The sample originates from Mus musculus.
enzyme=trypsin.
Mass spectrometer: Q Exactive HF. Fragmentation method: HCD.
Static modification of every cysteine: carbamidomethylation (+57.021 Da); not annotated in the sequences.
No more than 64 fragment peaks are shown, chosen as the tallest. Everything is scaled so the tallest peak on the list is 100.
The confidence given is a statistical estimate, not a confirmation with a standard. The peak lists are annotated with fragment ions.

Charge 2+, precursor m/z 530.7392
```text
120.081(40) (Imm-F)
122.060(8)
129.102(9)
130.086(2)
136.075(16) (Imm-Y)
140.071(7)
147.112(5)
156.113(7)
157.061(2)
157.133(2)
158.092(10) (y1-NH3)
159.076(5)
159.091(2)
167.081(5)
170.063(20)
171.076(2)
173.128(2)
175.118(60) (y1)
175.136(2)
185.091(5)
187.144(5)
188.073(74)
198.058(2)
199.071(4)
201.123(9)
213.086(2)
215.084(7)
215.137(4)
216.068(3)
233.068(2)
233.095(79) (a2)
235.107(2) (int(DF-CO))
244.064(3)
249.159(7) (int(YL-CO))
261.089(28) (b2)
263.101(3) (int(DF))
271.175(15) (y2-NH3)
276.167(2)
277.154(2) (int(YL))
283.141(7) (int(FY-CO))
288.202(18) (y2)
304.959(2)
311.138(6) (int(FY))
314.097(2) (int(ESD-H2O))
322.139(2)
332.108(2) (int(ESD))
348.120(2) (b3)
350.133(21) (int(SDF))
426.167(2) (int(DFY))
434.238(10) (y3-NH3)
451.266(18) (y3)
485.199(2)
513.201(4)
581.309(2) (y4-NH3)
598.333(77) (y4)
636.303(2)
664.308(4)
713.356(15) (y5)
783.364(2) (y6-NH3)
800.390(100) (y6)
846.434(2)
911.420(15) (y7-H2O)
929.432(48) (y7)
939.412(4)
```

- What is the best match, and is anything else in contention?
  MESDFYLR
Assignment confidence: almost certain, 99%

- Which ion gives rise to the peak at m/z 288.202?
  m/z 288.202 = y2; the last 2 residues (LR), charge 1+.

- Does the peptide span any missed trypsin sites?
  No, none.